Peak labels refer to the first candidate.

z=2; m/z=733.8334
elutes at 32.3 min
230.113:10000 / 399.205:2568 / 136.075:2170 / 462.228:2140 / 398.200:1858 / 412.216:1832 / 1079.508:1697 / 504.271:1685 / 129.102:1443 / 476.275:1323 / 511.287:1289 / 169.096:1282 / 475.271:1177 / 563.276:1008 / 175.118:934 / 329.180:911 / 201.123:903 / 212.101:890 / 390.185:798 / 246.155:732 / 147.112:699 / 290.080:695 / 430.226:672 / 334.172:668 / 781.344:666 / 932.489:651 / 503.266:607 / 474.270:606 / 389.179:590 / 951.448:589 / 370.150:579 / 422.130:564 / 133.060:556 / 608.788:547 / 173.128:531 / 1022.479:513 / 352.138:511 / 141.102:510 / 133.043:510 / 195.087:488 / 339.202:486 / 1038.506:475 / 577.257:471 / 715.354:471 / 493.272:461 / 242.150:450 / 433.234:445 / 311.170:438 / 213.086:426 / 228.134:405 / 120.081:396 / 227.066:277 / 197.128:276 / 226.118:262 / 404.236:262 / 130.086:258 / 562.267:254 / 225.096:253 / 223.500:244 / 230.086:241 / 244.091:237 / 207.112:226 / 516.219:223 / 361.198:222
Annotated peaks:
  175.12 y1
  246.16 y2
  462.23 y4
  577.26 y5
  781.34 y7
  951.45 y9
  1022.48 y10
  1079.51 y11
  608.79 y12²⁺
  516.22 b5
  370.15 b3-H2O
  228.13 int(GLG)
  242.15 int(AGL)
  120.08 imm F
  136.08 imm Y
Leading candidate: YSHGAGLGFN[Deamidated]SEAR (confidence 0.99)
Modifications: deamidation on N10
Monoisotopic mass: 1465.6586 Da
Share of listed intensity explained: 22%
Bond coverage: 9 of 13
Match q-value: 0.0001
Protein match: Lysine-rich nucleolar protein 1 (Knop1, Q9Z2Q2)
Organism: Mus musculus
Order taken from the database: Y1-S2, G6-L7, G8-F9, S11-E12

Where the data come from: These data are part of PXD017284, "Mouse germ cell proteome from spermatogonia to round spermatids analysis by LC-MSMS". The sample under study is from Mus musculus. Sample conditions: material: male germ cells; fraction: fraction 1. Protein cleavage by trypsin. The fragmentation method was HCD, and the measurements were made on Q Exactive HF.